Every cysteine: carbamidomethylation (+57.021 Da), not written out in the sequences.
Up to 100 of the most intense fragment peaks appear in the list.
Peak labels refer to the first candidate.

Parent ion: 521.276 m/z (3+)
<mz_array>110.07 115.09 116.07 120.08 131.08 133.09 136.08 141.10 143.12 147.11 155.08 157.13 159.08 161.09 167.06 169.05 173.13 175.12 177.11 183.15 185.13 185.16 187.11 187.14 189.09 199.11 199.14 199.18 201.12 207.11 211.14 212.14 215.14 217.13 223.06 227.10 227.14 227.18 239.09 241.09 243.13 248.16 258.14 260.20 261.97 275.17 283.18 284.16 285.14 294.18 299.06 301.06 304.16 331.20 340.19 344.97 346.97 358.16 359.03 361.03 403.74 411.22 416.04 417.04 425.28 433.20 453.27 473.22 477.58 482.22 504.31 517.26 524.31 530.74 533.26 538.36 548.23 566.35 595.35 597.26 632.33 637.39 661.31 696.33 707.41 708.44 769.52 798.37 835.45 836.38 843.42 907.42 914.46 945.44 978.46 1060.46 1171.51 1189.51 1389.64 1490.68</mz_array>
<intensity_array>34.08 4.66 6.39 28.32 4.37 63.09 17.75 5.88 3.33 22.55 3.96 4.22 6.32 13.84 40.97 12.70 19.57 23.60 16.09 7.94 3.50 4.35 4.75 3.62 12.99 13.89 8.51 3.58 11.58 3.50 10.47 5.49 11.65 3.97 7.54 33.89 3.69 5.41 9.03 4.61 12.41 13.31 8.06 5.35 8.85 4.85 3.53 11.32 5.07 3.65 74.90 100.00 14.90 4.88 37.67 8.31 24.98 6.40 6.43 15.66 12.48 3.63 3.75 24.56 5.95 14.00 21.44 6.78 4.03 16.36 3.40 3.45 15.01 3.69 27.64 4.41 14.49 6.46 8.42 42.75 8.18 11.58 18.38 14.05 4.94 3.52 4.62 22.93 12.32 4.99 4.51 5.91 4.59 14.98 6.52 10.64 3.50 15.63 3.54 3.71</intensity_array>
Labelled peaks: 147.11 [y1 +K]; 248.16 [y2 +T]; 482.22 [y4 +SM(ox)]; 597.26 [y5 +D]; 696.33 [y6 +V]; 211.14 [b2 +IP]; 340.19 [b3 +E]; 453.27 [b4 +L]; 566.35 [b5 +L]; 637.39 [b6 +A]; 116.07 [y2-NH3^2]; 331.20 [y3-CH4SO]; 533.26 [y5-CH4SO]; 632.33 [y6-CH4SO]; 836.38 [y8-H2O]; 907.42 [y9-H2O]; 978.46 [y10-H2O]; 183.15 [a2]; 425.28 [a4]; 538.36 [a5]
Peptide matches:
1. IPELLAAGTVDSM(ox)TK [high, 99%]
Mods: oxidation on M13
Calculated mass: 1560.8069 Da
Backbone bonds with an ion: 10 of 14
Measured neutral mass: 1560.806 Da

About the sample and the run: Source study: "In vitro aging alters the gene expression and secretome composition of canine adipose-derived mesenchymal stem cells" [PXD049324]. Sample source (organism): Canis lupus familiaris. Conditions of this sample: strain: adipose-derived mesenchymal stem cells; material: secretome (conditioned culture medium); health: healthy donor; medium: serum-free DMEM low glucose, 48 h; extract: TCA/deoxycholate protein precipitation, trypsin digest. Proteolytic enzyme: trypsin. Acquired on Q Exactive Plus.